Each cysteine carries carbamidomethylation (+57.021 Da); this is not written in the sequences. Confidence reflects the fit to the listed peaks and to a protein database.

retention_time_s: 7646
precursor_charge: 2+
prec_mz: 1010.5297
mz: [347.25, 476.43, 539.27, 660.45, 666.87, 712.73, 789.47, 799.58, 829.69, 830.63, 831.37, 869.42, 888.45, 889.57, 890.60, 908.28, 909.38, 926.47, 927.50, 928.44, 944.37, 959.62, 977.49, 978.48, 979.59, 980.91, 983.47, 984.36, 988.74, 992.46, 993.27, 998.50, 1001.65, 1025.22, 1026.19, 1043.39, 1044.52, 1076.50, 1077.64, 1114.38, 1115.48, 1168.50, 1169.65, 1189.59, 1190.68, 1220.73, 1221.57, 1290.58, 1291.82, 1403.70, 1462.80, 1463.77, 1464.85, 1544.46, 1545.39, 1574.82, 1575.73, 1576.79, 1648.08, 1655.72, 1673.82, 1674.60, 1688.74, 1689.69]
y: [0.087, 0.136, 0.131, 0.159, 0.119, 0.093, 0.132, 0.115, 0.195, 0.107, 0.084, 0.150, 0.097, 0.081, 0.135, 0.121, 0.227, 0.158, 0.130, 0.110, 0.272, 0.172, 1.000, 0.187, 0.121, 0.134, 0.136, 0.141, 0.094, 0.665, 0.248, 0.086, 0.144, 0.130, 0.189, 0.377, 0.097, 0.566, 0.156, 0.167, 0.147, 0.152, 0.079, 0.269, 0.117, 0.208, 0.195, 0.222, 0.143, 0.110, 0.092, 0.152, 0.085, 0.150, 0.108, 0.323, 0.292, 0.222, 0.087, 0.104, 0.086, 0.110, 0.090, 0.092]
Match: ELMNELTLVSTELAESIK
Estimated probability: 0.99
Also possible: none in contention
Modified residues: none
Elemental formula: C87H150N20O32S
Precursor mass error: +0.1 ppm
Intensity explained: 38%
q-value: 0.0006
Organism: Saccharomyces cerevisiae
Residues the ladder does not order: E1-E5, S10-T11, L13-E15, S16-K18
Ion assignments: y9+ (977.49) | y10+ (1076.50) | b9+ (1043.39) | b8+ (944.37) | y11+ (1189.59) | y12+ (1290.58) | y9+ M+1 (978.48) | y6+ (660.45) | b8-H2O+ (926.47) | y10+ M+1 (1077.64) | prec-H2O++ (1001.65) | y7+ (789.47) | y11+ M+1 (1190.68) | y13+ (1403.70) | b15-H2O+ (1655.72) | b9+ M+1 (1044.52) | y3+ (347.25) | b15+ (1673.82) | b7+ (831.37)

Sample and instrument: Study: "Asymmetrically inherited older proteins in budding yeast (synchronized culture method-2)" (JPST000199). The material is from Saccharomyces cerevisiae. Proteolysis was carried out with trypsin. The experiment used LTQ Orbitrap as its mass spectrometer. The fragment scans are low resolution (about ±0.5 m/z).